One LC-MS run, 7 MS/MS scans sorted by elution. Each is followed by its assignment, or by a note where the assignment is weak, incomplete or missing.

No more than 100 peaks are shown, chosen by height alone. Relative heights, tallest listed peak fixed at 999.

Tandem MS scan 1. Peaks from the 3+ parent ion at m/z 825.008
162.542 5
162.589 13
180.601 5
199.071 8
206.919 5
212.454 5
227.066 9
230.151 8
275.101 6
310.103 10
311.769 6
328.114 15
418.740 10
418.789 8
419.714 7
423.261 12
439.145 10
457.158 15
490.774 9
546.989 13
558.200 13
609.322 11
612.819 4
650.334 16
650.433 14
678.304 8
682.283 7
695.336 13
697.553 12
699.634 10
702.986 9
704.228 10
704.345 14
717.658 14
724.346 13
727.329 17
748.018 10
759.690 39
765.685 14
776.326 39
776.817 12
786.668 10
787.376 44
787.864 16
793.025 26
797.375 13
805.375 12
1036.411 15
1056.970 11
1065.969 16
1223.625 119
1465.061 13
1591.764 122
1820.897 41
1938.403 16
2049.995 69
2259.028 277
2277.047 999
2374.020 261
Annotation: 1591.764 [y15-H3PO4], 1223.625 [y11], 1820.897 [y17-H3PO4], 1065.969 [y19-H3PO4++], 457.158 [b4-H3PO4], 328.114 [b3-H3PO4], 704.345 [y13-H3PO4++], 558.200 [b5-H3PO4], 724.346 [y6], 423.261 [y3], 609.322 [y5], 227.066 [b2-H2O], 490.774 [y8++]
Sequence: [+42.0106]-SDT[+79.9663]ETKPSS[+79.9663]DGGEKKDGEYIK - unlikely; or [+42.0106]-S[+79.9663]DTETKPSS[+79.9663]DGGEKKDGEYIK - unlikely; or [+42.0106]-SDT[+79.9663]ETKPS[+79.9663]SDGGEKKDGEYIK - unlikely; or [+42.0106]-S[+79.9663]DTETKPS[+79.9663]SDGGEKKDGEYIK - unlikely
Measured neutral mass: 2472.002 Da

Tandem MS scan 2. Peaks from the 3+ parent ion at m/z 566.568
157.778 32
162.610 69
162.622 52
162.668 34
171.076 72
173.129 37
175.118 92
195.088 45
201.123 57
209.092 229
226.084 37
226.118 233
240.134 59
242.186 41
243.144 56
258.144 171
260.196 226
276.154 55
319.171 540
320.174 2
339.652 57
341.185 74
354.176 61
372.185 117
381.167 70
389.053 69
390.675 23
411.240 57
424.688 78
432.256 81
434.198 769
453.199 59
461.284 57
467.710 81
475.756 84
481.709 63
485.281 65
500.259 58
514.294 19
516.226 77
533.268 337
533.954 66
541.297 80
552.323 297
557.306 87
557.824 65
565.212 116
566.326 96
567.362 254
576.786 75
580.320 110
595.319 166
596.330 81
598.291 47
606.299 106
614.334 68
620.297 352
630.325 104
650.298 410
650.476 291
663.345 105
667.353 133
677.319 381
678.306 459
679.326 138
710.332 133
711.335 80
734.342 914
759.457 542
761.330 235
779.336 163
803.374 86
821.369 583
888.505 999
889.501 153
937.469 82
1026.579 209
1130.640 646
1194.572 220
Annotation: 734.342 [y8], 434.198 [y4], 821.369 [y9], 319.171 [y3], 677.319 [y7], 620.297 [y6], 533.268 [y5], 209.092 [y4-NH3++], 779.336 [b7-H3PO4], 175.118 [y1], 453.199 [y10-NH3++], 339.652 [b6-H3PO4++], 320.174 [y3 iso1]
Sequence: S[+79.9663]RTAS[+79.9663]LTSGGSVDGSR - likely; or S[+79.9663]RT[+79.9663]ASLTSGGSVDGSR - unlikely; or SRT[+79.9663]AS[+79.9663]LTSGGSVDGSR - unlikely
Measured neutral mass: 1696.682 Da

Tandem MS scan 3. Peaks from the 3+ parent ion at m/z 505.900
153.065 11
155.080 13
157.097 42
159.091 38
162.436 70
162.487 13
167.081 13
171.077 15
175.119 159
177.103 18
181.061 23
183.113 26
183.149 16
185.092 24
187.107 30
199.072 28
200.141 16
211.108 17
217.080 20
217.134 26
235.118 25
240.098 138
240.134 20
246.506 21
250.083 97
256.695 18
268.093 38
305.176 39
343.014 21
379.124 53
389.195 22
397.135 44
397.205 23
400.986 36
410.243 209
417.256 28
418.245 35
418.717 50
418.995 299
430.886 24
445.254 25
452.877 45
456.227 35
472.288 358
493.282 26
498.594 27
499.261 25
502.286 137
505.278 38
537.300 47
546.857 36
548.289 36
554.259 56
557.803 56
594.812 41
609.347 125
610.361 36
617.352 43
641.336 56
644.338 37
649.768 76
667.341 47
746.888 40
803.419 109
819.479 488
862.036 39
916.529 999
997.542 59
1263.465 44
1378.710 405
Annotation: 916.529 [y8], 819.479 [y7], 472.288 [y4], 410.243 [y7++], 175.119 [y1], 609.347 [y5], 557.803 [y10-H3PO4++], 305.176 [y5++], 199.072 [b2-H2O], 493.282 [y9-H3PO4++], 445.254 [int(PPIH)], 235.118 [int(HP)], 217.080 [b2]
Sequence: ESSES[+79.9663]PPIHPLSR - likely; or ESS[+79.9663]ESPPIHPLSR - unlikely
Measured neutral mass: 1514.678 Da

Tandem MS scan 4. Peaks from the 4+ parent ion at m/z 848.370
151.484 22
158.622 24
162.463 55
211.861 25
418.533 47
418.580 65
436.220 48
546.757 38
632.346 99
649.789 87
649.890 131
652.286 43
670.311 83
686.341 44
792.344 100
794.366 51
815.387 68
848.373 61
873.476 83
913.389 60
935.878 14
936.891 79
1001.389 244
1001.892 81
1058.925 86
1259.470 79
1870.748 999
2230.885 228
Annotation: 1870.748 [y15], 1001.389 [y16++], 2230.885 [y18], 792.344 [y6], 632.346 [int(PVAHNI)], 873.476 [b9], 670.311 [y10++], 1001.892 [y16++ iso1], 1259.470 [y21++], 848.373 [p++++], 686.341 [b14-H2O++], 935.878 [y15++]
Sequence: GLPVAHNIATGEDNMGDDEDNNRYC[+57.0215]DLQEK - possible
Measured neutral mass: 3389.451 Da

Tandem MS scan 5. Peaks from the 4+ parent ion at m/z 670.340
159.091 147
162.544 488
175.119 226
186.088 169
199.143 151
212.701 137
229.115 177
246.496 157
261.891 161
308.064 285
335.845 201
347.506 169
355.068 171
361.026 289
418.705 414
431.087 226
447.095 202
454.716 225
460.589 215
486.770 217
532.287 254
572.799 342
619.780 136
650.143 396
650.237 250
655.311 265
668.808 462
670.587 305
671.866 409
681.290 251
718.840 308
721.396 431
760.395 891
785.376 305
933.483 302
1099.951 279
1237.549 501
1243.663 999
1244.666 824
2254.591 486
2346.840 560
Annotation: 1243.663 [y12], 760.395 [y7], 1244.666 [y12 iso1], 1237.549 [b11], 721.396 [y14++], 572.799 [y11++], 532.287 [y5], 681.290 [b6], 175.119 [y1], 454.716 [b8++], 486.770 [y9++]
Sequence: DGEKNHINAEEVVVGDLVEVKGGDR - probable
Measured neutral mass: 2677.331 Da

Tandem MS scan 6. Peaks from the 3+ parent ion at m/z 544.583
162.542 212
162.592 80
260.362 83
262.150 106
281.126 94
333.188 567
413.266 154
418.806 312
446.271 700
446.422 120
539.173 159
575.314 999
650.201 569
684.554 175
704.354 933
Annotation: 575.314 [y5], 704.354 [y6], 446.271 [y4], 333.188 [y3], 262.150 [y2]
Sequence: S[+79.9663]KSMTAELEELASR - unlikely; or SKS[+79.9663]MTAELEELASR - unlikely; or SKSMT[+79.9663]AELEELASR - unlikely
Measured neutral mass: 1630.727 Da

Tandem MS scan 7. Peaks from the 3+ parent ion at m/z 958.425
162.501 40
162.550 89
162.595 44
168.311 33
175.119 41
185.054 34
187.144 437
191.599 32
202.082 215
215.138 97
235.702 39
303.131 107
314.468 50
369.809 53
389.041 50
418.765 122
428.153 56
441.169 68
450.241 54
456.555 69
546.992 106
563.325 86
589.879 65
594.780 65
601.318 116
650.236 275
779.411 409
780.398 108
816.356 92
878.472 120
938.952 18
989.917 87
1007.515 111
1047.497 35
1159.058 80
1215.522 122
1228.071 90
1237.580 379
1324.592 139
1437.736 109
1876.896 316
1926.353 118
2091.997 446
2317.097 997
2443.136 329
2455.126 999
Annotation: 2317.097 [y20], 2091.997 [y18], 779.411 [y6], 1237.580 [y10], 1876.896 [y16], 202.082 [b2], 1324.592 [y11], 878.472 [y7], 1007.515 [y8], 303.131 [b3], 563.325 [y4], 1159.058 [y20++], 450.241 [y3], 175.119 [y1], 185.054 [b2-NH3], 938.952 [y16++]
Sequence: SNTSS[+79.9663]PQSQRPADLSDDEVSELFQR - likely; or SNTS[+79.9663]SPQSQRPADLSDDEVSELFQR - unlikely
Measured neutral mass: 2872.253 Da

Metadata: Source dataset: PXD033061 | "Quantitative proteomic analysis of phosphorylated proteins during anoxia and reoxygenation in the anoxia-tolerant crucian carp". The sample under study is from Carassius carassius. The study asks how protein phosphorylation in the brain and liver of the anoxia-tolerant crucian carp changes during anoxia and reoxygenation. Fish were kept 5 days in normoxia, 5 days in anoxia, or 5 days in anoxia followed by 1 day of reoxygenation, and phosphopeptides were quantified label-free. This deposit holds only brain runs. Sample conditions: material: brain; extract: phosphopeptides (TiO2 enrichment). Cleavage enzyme: trypsin. Acquisition was done on Q Exactive.